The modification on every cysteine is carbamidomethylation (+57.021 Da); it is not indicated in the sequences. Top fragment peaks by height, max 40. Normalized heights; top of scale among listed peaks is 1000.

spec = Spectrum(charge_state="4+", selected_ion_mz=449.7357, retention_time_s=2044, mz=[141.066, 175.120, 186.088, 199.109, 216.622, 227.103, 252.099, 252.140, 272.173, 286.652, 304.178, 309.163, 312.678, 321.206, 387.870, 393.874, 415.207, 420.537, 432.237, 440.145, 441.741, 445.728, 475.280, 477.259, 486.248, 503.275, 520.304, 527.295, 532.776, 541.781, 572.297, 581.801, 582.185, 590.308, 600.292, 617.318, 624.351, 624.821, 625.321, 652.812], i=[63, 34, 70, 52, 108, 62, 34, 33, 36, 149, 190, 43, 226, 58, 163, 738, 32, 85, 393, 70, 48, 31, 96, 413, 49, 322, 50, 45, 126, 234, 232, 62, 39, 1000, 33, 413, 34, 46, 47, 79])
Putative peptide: RFQANPEANWGPRPR [confident]
Mods: none | Theoretical neutral mass: 1794.9026 Da | Explained intensity: 75% | Backbone bonds with an ion: 9 of 14 | Species: Homo sapiens | Precursor neutral mass: 1794.914 Da | Residues the ladder does not order: R1-F2, N9-R13
Fragment assignments:
y1+ 175.120
int AN 186.088
int PE-CO 199.109
b3++ 216.622
int PE 227.103
b4++ 252.140
y2+ 272.173
b2+ 304.178
b5++ 309.163
y10+++ 393.874
b3-NH3+ 415.207
b3+ 432.237
y7++ 441.741
a4+ 475.280
y8++ 477.259
b4-NH3+ 486.248
b4+ 503.275
y9-H2O++ 532.776
y9++ 541.781
y10++ 590.308
b5-NH3+ 600.292
b5+ 617.318

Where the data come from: The sample derives from Homo sapiens. Digestion protease: trypsin. Spectra were acquired by HCD fragmentation.